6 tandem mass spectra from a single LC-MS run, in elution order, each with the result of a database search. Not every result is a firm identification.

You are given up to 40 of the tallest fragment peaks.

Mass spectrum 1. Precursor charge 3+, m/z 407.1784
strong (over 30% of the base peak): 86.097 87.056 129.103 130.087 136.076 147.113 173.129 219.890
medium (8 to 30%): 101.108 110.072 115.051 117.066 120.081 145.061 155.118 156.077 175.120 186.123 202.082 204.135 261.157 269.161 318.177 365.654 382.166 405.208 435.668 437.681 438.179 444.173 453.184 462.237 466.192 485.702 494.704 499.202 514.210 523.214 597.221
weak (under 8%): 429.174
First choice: (+57.02)-GSLHM(+15.99)DNMNK 0.45; (+57.02)-GSLHMDNM(+15.99)NK 0.30; YTQWYC(+57.02)GGGK 0.05
Labelled peaks (top candidate): imm L/I (86.097) | y1-H2O (129.103) | y1-NH3 (130.087) | a1 (87.056) | y1 (147.113) | b1 (115.051) | y7^2 (453.184) | imm H (110.072) | y2 (261.157) | b2 (202.082) | imm K (101.108)

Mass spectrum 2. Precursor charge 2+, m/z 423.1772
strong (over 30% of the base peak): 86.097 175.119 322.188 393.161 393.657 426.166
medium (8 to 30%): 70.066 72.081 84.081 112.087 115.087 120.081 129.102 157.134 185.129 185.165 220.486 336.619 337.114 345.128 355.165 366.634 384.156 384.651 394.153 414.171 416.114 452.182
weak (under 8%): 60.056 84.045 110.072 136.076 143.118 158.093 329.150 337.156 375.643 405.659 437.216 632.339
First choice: LAADDFR, carrying a calcium ion in place of two protons (+37.947 Da) at an undetermined site 0.90
Labelled peaks: imm L/I (86.097) | y2 (322.188) | y1 (175.119) | a2 (157.134) | b2 (185.129) | p-H2O^2 (414.171) | imm F (120.081) | imm R-NH3 (112.087) | y6^2 (366.634) | y1-NH3 (158.093)

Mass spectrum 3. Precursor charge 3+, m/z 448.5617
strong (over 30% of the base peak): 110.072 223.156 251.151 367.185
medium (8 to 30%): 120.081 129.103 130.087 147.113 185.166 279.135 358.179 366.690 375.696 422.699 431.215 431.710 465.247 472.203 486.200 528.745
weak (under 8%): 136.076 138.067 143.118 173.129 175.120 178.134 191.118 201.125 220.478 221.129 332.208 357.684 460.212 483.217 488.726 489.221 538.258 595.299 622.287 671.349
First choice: HLVDEPQNLIK and a potassium ion in place of a proton (+37.956 Da), position not fixed by the fragments 0.40
Labelled peaks: imm H (110.072) | a2 (223.156) | b2 (251.151) | y1-H2O (129.103) | y1-NH3 (130.087) | y7-H2O^2 (431.215) | y1 (147.113) | b8^2 (486.200) | b4 (465.247) | y7-NH3^2 (431.710) | b3-H2O (332.208) | y10-NH3^2 (595.299) | y8-H2O^2 (488.726) | y9-H2O^2 (538.258) | y8-NH3^2 (489.221)

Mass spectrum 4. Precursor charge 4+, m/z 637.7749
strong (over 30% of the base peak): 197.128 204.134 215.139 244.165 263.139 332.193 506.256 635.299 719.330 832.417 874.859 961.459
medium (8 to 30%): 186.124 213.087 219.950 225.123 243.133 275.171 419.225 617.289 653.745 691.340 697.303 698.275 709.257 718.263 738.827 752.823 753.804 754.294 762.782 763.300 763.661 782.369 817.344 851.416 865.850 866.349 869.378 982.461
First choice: EIETYHNLLEGGQEDFESSGAGK with a calcium ion in place of two protons (+37.947 Da); the site is not settled 0.40
Labelled peaks: a2 (215.139) | y6 (506.256) | y2 (204.134) | b15-H2O^2 (874.859) | y4 (332.193) | y7 (635.299) | b7-H2O (869.378) | y5 (419.225) | b14-H2O^2 (817.344) | y8 (782.369) | y7-H2O (617.289) | y3 (275.171) | b2-H2O (225.123) | y13^2 (653.745) | b2 (243.133) | y2-H2O (186.124) | y14-H2O^2 (709.257) | b8-H2O (982.461) | y14^2 (718.263)

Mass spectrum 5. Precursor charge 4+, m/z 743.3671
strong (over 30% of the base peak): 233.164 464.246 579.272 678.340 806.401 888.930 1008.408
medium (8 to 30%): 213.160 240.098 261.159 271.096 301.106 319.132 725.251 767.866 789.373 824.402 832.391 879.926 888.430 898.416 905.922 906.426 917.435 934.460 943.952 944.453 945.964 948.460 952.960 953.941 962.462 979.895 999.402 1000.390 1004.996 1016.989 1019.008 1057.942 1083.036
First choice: FLEQQNQVLQTKWELLQQVDTSTR, carrying a calcium ion in place of two protons (+37.947 Da) at an undetermined site 0.40
Labelled peaks: y5 (579.272) | a2 (233.164) | y4 (464.246) | y6 (678.340) | y7 (806.401) | y8 (934.460) | b14^2 isotope (906.426) | b2 (261.159) | b16^2 (1019.008) | y8-NH3 (917.435) | b15^2 (962.462) | y7-NH3 (789.373) | b14^2 (905.922) | b17^2 (1083.036) | internal VL (213.160)

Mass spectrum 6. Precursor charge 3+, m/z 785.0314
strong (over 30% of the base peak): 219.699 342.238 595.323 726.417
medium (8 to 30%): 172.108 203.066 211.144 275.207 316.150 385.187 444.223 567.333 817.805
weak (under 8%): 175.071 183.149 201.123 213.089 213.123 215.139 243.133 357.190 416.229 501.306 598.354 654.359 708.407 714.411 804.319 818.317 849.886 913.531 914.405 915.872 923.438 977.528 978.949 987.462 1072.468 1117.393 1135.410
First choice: SDLEMQYETLQEELM(+15.99)ALKK with a potassium ion in place of a proton (+37.956 Da); the site is not settled 0.40
Labelled peaks: b2 (203.066) | y2 (275.207) | b3 (316.150) | a2 (175.071) | y8 (977.528) | b9 (1135.410) | y8-CH4SO (913.531) | b9-H2O (1117.393)

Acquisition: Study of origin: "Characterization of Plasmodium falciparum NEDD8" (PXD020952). Species: Plasmodium falciparum D10. The study characterises the NEDD8 homolog of the malaria parasite Plasmodium falciparum and asks which parasite proteins it is conjugated to. Parasites expressing HA-tagged PfNEDD8 and wild type parasites were lysed and immunoprecipitated with anti-HA antibodies, and the eluates were analysed by LC-MS/MS, with the wild type immunoprecipitate serving as the non-specific control. Recorded for this sample: strain: D10; material: asexual erythrocytic stage parasites (saponin-isolated); genotype: expressing HA-tagged PfNEDD8; treatment: anti-HA immunoprecipitation; medium: RPMI1640-albumax in human erythrocytes; time: asynchronous culture; extract: anti-HA immunoprecipitate, in-gel trypsin digest. Peptides were produced with trypsin as the protease. Spectra were recorded on Q Exactive HF using HCD fragmentation.